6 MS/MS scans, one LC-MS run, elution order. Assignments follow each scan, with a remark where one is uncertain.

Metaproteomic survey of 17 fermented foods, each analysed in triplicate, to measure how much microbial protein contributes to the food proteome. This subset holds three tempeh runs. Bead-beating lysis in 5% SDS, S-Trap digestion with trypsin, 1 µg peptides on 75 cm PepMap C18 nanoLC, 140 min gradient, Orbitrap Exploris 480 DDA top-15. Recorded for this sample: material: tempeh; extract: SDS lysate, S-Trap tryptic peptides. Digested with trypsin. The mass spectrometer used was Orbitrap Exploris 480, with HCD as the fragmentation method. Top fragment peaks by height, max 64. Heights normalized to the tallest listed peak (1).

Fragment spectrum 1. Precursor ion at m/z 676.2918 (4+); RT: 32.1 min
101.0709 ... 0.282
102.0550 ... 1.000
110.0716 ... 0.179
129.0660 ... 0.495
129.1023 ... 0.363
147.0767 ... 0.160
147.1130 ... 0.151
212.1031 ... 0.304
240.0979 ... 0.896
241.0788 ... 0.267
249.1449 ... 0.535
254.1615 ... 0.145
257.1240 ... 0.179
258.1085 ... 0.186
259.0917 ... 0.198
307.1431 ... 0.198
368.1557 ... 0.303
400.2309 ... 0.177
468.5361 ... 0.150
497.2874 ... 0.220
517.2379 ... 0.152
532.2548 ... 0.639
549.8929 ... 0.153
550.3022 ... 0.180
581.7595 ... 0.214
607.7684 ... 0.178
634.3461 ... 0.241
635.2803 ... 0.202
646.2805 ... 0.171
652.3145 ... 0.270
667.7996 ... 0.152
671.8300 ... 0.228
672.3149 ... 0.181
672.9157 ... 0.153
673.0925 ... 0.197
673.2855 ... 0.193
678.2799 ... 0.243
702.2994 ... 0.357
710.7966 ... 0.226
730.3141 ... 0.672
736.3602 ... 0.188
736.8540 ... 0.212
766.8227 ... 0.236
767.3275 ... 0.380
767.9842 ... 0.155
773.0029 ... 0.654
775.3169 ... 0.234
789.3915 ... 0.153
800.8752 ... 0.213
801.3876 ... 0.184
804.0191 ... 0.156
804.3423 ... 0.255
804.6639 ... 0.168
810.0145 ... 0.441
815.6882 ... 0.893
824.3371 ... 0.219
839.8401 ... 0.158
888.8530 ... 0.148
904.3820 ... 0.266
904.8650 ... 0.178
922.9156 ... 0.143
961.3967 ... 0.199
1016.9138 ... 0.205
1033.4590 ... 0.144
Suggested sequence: EQQQRPQEEEEEEEDEKPQC[+57.0215]K
Match confidence: very strong
Share of listed intensity explained: 52%
Cleavages seen: 14 of 20
Order not fixed by the main ion series: E1-Q2, P6-E8, E14-D15, E16-K17, P18-Q19
Ions assigned: {"101.0709": "immonium Q", "102.0550": "a1", "129.1023": "y1-H2O", "147.1130": "y1", "240.0979": "b2-H2O", "241.0788": "b2-NH3", "254.1615": "internal-RP", "257.1240": "internal-QQ", "258.1085": "b2", "259.0917": "internal-EE", "307.1431": "y2", "368.1557": "b3-H2O", "517.2379": "y8++", "532.2548": "y4", "581.7595": "y9++", "646.2805": "y10++", "652.3145": "b5-H2O", "678.2799": "y16+++", "710.7966": "y11++", "730.3141": "y17+++", "773.0029": "y18+++", "775.3169": "y12++", "789.3915": "y6", "815.6882": "y19+++", "839.8401": "y13++", "1016.9138": "y16++", "1033.4590": "y8"}

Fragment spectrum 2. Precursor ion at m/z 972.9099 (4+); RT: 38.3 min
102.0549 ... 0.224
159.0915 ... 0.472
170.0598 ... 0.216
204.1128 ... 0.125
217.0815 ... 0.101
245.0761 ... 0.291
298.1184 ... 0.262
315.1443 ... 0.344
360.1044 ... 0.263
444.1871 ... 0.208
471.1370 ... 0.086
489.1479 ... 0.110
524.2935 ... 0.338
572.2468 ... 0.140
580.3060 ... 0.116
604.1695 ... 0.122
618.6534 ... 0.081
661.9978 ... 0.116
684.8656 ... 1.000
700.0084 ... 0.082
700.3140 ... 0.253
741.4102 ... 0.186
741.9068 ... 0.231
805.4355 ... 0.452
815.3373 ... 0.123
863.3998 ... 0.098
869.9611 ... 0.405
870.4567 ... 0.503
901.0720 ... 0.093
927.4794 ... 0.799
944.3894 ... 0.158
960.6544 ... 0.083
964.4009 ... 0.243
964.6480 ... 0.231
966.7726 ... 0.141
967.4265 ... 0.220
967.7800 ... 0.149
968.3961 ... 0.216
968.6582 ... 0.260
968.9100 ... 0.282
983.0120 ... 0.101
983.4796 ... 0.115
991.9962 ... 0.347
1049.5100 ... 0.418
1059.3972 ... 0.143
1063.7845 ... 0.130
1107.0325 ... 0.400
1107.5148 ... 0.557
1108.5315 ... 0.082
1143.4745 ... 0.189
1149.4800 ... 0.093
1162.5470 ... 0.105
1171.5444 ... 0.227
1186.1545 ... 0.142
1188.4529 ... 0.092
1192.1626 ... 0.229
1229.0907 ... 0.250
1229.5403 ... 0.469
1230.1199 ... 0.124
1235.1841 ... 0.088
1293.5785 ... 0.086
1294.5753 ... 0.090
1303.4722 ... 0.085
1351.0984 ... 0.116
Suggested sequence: WQEQQDEDEDEDEDDEDEQIPSHP[+15.9949]PRRPSHGK
Match confidence: very weak
Also possible: WQEQQDEDEDEDEDDEDEQIPSHPP[+15.9949]RRPSHGK, very weak; WQEQQDEDEDEDEDDEDEQIPSHPPRRP[+15.9949]SHGK, very weak; WQEQQDEDEDEDEDDEDEQIPSHPPRRPSH[+15.9949]GK, very weak
Too few site-determining ions to place the modification firmly.
Ions assigned (first sequence): {"102.0549": "immonium E", "159.0915": "immonium W", "217.0815": "internal-DE-CO", "245.0761": "internal-DE", "298.1184": "b2-NH3", "315.1443": "b2", "360.1044": "internal-DED", "444.1871": "b3", "489.1479": "internal-DEDE", "524.2935": "y9++", "572.2468": "b4", "580.3060": "y15+++", "618.6534": "y16+++", "684.8656": "y12++", "700.0084": "y18+++", "700.3140": "b5", "741.4102": "y13++", "741.9068": "y13++ isotope", "805.4355": "y14++", "815.3373": "b6", "869.9611": "y15++", "870.4567": "y15++ isotope", "901.0720": "y23+++", "927.4794": "y16++", "944.3894": "b7", "968.3961": "precursor-H2O++++", "968.6582": "precursor-NH3++++", "968.9100": "precursor-NH3++++ isotope", "983.4796": "y17-NH3++", "991.9962": "y17++", "1049.5100": "y18++", "1059.3972": "b8", "1063.7845": "y27+++", "1107.0325": "y19++", "1162.5470": "y20-H2O++", "1171.5444": "y20++", "1188.4529": "b9", "1192.1626": "y30+++", "1293.5785": "y22++", "1303.4722": "b10", "1351.0984": "y23++"}

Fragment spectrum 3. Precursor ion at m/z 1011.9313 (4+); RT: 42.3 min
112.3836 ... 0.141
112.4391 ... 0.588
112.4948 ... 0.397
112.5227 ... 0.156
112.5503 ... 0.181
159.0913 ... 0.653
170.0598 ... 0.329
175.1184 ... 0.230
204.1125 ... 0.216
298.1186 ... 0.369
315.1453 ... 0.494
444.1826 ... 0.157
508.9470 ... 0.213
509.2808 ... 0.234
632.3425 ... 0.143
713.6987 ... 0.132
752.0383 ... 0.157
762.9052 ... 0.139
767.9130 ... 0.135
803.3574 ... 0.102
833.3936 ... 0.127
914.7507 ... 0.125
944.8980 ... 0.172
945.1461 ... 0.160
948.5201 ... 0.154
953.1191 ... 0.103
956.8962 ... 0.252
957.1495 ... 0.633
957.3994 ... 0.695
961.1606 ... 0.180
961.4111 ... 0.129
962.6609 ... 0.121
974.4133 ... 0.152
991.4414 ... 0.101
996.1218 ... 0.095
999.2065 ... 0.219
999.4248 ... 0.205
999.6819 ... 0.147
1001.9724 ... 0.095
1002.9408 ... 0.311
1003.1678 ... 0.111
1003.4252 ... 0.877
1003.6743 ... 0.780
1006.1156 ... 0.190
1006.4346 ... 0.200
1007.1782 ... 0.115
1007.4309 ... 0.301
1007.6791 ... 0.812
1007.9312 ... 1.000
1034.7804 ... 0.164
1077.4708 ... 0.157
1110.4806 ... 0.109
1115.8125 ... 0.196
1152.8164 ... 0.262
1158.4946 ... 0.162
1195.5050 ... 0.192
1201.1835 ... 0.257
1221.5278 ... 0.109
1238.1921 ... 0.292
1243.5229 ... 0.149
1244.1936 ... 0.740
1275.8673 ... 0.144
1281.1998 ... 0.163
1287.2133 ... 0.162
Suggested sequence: WQEQQDEDEDEDEDDEDEQIP[+15.9949]SHPPRRPSHGKR
Match confidence: very weak
Also possible: WQEQQDEDEDEDEDDEDEQIPSHP[+15.9949]PRRPSHGKR, very weak; WQEQQDEDEDEDEDDEDEQIPSHPP[+15.9949]RRPSHGKR, very weak; WQEQQDEDEDEDEDDEDEQIPSHPPRRP[+15.9949]SHGKR, very weak
Too few site-determining ions to place the modification firmly.
Ions assigned (first sequence): {"159.0913": "immonium W", "175.1184": "y1", "298.1186": "b2-NH3", "315.1453": "b2", "444.1826": "b3", "508.9470": "y13+++", "509.2808": "y13+++ isotope", "632.3425": "y16+++", "713.6987": "y18+++", "752.0383": "y19+++", "762.9052": "y13++", "833.3936": "y21+++", "914.7507": "y23+++", "996.1218": "y25+++", "1007.4309": "precursor-H2O++++", "1007.6791": "precursor-NH3++++", "1007.9312": "precursor-NH3++++ isotope", "1077.4708": "y27+++", "1115.8125": "y28+++", "1158.4946": "y29+++", "1201.1835": "y30+++", "1244.1936": "y31+++"}

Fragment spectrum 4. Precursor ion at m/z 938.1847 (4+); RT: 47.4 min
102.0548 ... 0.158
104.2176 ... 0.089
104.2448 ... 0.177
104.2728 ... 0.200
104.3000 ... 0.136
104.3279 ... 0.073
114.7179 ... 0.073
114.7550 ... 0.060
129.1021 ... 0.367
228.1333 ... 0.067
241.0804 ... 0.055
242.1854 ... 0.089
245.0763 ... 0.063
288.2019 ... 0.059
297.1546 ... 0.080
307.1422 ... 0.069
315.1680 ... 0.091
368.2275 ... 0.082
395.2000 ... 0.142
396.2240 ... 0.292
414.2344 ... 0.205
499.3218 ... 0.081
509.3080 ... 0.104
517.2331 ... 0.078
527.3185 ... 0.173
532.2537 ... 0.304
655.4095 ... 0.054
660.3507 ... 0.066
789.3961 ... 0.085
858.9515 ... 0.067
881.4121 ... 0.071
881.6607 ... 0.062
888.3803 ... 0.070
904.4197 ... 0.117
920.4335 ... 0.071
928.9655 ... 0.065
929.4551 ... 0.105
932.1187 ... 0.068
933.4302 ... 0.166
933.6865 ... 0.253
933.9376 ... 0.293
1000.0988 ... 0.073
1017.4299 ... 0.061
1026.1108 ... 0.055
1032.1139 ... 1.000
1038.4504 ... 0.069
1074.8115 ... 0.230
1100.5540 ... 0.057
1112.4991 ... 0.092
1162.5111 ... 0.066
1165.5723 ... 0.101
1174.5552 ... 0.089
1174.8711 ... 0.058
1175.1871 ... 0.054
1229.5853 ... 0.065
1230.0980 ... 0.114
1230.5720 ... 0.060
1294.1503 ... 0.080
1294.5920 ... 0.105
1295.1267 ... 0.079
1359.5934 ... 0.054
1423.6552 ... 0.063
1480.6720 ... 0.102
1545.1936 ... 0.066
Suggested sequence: GGLSVIKPPTDEQQQRPQ[-17.0265]EEEEEEEDEKPQC[+57.0215]K
Match confidence: very weak
Also possible: GGLSVIKPPTDEQQ[-17.0265]QRPQEEEEEEEDEKPQC[+57.0215]K, very weak; GGLSVIKPPTDEQ[-17.0265]QQRPQEEEEEEEDEKPQC[+57.0215]K, very weak; GGLSVIKPPTDEQQQ[-17.0265]RPQEEEEEEEDEKPQC[+57.0215]K, very weak
Too few site-determining ions to place the modification firmly.
Ions assigned (first sequence): {"102.0548": "immonium E", "129.1021": "y1-H2O", "228.1333": "b3", "241.0804": "internal-Q[-17.0265]E", "242.1854": "internal-IK", "245.0763": "internal-DE", "297.1546": "b4-H2O", "307.1422": "y2", "315.1680": "b4", "368.2275": "b8-NH3++", "395.2000": "y6++", "396.2240": "b5-H2O", "414.2344": "b5", "499.3218": "a6", "509.3080": "b6-H2O", "517.2331": "y8++", "527.3185": "b6", "532.2537": "y4", "655.4095": "b7", "660.3507": "y5", "789.3961": "y6", "858.9515": "b16-H2O++", "904.4197": "y7", "933.6865": "precursor-H2O++++", "933.9376": "precursor-NH3++++", "1000.0988": "y24+++", "1162.5111": "y9", "1165.5723": "b21++", "1174.8711": "y29+++", "1230.0980": "b22++", "1294.5920": "b23++", "1423.6552": "b25++"}

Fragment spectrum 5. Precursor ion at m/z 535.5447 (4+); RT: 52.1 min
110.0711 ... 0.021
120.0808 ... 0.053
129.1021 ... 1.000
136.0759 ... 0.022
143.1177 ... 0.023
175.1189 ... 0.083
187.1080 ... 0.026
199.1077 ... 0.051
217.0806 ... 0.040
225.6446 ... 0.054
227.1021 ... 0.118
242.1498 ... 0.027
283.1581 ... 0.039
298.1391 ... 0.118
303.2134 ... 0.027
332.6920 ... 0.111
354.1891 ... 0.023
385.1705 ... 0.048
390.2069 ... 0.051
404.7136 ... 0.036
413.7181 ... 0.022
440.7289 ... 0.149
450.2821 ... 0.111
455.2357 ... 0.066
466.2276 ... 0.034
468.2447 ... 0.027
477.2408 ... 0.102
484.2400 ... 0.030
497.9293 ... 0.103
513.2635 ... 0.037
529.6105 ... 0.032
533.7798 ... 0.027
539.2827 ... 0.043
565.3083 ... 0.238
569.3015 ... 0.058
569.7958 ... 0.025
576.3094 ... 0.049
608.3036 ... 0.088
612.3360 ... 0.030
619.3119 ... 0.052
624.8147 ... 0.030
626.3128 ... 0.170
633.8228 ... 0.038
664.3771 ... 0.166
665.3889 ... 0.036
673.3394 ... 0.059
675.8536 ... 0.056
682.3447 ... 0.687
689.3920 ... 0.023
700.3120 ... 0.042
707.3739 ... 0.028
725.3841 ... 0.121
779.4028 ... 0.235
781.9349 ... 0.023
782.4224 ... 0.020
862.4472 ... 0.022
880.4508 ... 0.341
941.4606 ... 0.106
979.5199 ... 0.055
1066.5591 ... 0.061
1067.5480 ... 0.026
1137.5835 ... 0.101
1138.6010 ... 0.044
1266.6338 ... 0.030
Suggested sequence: DAKIDKSQVHEVVLVGGSTR as its M+1 isotope
Match confidence: strong
Share of listed intensity explained: 13%
Cleavages seen: 6 of 19
Order not fixed by the main ion series: D1-E11, G16-T19
Ions assigned: {"110.0711": "immonium H", "175.1189": "y1", "298.1391": "b3-NH3", "477.2408": "y5", "576.3094": "y6", "626.3128": "b11++", "675.8536": "b12++", "689.3920": "y7", "725.3841": "b13++", "781.9349": "b14++"}

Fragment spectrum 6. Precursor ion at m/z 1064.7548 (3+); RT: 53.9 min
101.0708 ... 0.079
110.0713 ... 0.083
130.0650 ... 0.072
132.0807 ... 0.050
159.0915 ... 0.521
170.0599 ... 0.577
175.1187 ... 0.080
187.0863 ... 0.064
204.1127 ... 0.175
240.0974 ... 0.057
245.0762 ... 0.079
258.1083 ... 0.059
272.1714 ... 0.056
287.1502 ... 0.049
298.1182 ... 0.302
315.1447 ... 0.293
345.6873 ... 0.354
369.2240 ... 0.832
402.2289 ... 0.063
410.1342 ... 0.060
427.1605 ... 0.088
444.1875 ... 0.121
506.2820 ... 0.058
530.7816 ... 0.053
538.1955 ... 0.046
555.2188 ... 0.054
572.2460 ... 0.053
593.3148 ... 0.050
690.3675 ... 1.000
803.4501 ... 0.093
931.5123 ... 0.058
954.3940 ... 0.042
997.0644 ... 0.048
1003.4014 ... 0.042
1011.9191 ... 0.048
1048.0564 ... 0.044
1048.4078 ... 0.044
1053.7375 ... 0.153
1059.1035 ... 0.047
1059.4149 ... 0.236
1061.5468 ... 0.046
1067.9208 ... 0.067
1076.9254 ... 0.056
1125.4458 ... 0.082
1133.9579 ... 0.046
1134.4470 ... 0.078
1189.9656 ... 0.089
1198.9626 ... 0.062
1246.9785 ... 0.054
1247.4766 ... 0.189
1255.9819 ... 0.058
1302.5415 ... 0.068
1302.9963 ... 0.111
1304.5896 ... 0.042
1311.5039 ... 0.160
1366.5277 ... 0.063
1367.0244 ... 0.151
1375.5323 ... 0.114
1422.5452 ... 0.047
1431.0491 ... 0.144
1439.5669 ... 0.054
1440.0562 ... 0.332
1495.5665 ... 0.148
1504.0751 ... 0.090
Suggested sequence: no peptide assigned